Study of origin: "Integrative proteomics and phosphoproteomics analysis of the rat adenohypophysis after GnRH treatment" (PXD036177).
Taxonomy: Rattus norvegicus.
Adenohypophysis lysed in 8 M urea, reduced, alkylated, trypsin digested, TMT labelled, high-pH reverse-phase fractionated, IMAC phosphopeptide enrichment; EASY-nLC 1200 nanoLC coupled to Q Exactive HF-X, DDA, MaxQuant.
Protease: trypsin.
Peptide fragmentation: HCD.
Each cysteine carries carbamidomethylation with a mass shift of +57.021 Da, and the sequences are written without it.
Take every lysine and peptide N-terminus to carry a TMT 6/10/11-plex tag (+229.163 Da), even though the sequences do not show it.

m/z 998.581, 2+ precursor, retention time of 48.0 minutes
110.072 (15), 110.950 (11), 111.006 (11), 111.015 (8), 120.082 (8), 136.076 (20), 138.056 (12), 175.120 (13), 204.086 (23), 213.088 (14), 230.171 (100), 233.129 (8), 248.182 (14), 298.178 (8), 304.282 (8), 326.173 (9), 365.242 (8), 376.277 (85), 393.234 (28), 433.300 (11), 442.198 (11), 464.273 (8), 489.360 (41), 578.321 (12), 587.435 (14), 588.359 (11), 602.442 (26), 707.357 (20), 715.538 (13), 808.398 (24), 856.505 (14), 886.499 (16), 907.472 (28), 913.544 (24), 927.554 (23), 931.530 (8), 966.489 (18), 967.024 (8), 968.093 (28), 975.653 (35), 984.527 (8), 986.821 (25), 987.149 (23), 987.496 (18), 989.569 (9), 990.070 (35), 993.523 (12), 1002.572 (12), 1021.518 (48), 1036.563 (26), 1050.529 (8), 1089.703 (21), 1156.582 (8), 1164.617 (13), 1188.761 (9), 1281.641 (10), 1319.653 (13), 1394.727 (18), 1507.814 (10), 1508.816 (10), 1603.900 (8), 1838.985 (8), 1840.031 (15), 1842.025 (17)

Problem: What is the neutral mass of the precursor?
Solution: Evaluating 2 × (m/z − 1.00728) gives 1995.147 Da.

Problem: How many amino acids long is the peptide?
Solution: It contains 13 residues.

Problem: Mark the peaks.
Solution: 230.17 (cleaved tag), 376.28 (y1), 1021.52 (b7), 489.36 (y2), 990.07 (parent-NH3²⁺), 975.65 (y6), 393.23 (b1), 907.47 (b6), 602.44 (y3), 808.40 (b5), 1089.70 (y7), 707.36 (b4), 136.08 (imm(Y)), 1394.73 (b10), 715.54 (y4), 578.32 (b3), 993.52 (a7), 1508.82 (b11 13C), 1507.81 (b11), 1281.64 (b9), 989.57 (parent-H2O²⁺), 1188.76 (y8), 1603.90 (y12), 464.27 (b2), 365.24 (a1)

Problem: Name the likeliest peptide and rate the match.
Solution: YANETVNPYLIIK (firm)